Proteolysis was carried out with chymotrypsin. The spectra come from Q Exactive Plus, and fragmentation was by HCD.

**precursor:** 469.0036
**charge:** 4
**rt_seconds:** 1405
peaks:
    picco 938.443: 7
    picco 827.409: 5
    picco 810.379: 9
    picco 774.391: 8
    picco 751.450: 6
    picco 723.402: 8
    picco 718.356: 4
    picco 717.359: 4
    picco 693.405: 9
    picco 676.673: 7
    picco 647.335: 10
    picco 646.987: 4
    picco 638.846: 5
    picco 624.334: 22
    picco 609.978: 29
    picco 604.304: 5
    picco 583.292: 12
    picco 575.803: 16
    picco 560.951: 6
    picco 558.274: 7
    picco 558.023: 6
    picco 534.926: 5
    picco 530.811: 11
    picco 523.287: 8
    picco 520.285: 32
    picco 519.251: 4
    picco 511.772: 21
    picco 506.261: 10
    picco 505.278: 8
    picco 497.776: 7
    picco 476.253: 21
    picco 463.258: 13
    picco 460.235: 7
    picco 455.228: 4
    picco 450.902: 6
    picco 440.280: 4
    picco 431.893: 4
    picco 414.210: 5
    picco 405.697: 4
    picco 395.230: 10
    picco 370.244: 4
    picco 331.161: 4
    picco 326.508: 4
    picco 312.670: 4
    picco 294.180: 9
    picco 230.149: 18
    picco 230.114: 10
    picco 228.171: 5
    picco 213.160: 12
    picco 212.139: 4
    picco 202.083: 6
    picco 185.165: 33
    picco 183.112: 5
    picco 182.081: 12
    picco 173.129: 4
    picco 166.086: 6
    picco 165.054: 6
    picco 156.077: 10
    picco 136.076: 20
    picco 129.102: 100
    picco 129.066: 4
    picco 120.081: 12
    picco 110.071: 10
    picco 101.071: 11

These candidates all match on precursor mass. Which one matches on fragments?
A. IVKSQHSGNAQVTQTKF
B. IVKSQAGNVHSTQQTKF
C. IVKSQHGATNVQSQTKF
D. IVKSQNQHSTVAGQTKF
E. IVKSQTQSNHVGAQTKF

The answer is A. b and y ions matched to peaks: 12 for A, 6 for B, 8 for C, 8 for D and 6 for E.

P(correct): 99%
Peaks accounted for: 166.09 y1+ | 294.18 y2+ | 395.23 y3+ | 523.29 y4+ | 624.33 y5+ | 312.67 y5++ | 723.40 y6+ | 213.16 b2+ | 693.41 b6+ | 476.25 b9++ | 511.77 b10++ | 575.80 b11++ | 505.28 y4-H2O+ | 506.26 y4-NH3+ | 185.17 a2+ | 331.16 internal TQT | 101.07 Q immonium | 110.07 H immonium | 120.08 F immonium